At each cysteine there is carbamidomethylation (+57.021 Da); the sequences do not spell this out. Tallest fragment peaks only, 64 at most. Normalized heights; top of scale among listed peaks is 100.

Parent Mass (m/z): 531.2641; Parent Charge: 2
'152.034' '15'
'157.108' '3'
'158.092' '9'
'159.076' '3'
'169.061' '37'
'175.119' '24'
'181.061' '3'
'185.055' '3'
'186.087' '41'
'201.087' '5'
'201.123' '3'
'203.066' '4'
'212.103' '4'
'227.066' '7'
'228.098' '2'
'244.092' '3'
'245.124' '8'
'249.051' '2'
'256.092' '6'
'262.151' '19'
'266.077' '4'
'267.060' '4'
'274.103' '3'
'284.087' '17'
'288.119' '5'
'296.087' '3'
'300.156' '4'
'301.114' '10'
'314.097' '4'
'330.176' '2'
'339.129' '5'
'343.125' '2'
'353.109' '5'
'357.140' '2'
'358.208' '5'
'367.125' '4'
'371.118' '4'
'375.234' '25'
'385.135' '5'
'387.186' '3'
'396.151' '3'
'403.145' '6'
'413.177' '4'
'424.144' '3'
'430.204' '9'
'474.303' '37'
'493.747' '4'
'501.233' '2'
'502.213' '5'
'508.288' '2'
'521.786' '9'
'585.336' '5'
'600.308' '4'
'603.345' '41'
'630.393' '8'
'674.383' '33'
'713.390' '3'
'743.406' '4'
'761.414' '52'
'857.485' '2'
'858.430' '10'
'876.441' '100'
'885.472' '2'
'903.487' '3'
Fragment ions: 157.108 -> y1-H2O, 158.092 -> a2, 159.076 -> internal-SA, 169.061 -> b2-NH3, 175.119 -> y1, 185.055 -> internal-DS-H2O, 186.087 -> b2, 201.087 -> internal-AE, 201.123 -> internal-IS, 203.066 -> internal-DS, 244.092 -> internal-QD, 245.124 -> y2-NH3, 256.092 -> internal-DSA-H2O, 262.151 -> y2, 274.103 -> internal-DSA, 284.087 -> b3-NH3, 288.119 -> internal-SAE, 300.156 -> internal-AEV, 301.114 -> b3, 358.208 -> y3-NH3, 371.118 -> b4-NH3, 375.234 -> y3, 387.186 -> internal-SAEV, 403.145 -> internal-DSAE, 474.303 -> y4, 493.747 -> y9-H2O++, 585.336 -> y5-H2O, 603.345 -> y5, 674.383 -> y6, 743.406 -> y7-H2O, 761.414 -> y7, 858.430 -> y8-H2O, 876.441 -> y8
Top candidate: GQDSAEVISR - near certain
Modifications: none; Share of listed intensity explained: 80%; Bonds covered: 8 of 9; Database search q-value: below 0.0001; Protein match: Guanylate kinase (gmk, Q5LS25); Stretches of unproven order: G1-Q2
Likely also present: RGTDAVLTAR [z=2] - 430.204 -> b4, 600.308 -> b6, 630.393 -> y6, 713.390 -> b7, 885.472 -> b9, 903.487 -> y9

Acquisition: Species in the dataset: Alteromonas macleodii and Ruegeria pomeroyi DSS-3. Sample conditions: strain: DSS-3; material: cells; medium: acetate. Enzymatic digestion was performed using trypsin. MS/MS acquired on Orbitrap Fusion.